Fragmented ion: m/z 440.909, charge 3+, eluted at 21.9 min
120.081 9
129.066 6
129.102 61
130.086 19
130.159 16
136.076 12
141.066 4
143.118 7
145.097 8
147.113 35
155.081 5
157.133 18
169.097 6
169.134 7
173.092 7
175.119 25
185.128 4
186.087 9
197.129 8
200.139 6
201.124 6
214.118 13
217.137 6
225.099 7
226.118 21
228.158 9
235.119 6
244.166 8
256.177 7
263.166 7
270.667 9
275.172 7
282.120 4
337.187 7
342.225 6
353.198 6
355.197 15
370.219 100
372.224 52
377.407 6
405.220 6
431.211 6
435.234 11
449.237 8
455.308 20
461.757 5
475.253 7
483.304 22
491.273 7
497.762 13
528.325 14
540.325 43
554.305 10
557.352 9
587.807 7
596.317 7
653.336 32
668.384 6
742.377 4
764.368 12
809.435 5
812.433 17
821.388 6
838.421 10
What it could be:
#1 RVNIGQGSHPQK: 0.99
Explained intensity: 68%; Backbone bonds with an ion: 10 of 11; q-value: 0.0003; From protein: Filamin-B (FLNB, O75369); Position in protein: 733-744; Cleavage: one end was not made by the enzyme; Order taken from the database: R1-V2
Matched peaks: 120.081 b(2)-NH3²⁺, 129.102 y(1)-H2O, 130.086 y(1)-NH3, 147.113 y(1), 186.087 internal-GQ, 214.118 internal-VN, 225.099 internal-SH, 226.118 internal-PQ, 235.119 internal-HP, 256.177 b(2), 270.667 b(5)²⁺, 275.172 y(2), 282.120 internal-GSH, 342.225 a(3), 355.197 y(3)-NH3, 370.219 b(3), 372.224 y(3), 435.234 precursor-NH3³⁺, 455.308 a(4), 475.253 b(9)²⁺, 483.304 b(4), 491.273 y(4)-H2O, 540.325 b(5), 587.807 b(11)²⁺, 596.317 y(5), 653.336 y(6), 668.384 b(6), 764.368 y(7)-NH3, 812.433 b(8), 821.388 y(8)-NH3, 838.421 y(8)

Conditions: The sample was taken from Homo sapiens. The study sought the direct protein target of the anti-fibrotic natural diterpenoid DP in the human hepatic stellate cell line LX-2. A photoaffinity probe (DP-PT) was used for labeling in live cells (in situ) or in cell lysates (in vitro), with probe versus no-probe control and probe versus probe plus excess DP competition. Sample conditions: strain: LX-2; material: hepatic stellate cell lysate (in vitro labeling); comparison: 10 µM DP-PT probe versus 10 µM DP-PT probe plus 50 µM DP. Proteolysis was carried out with trypsin. These are HCD spectra acquired on Q Exactive.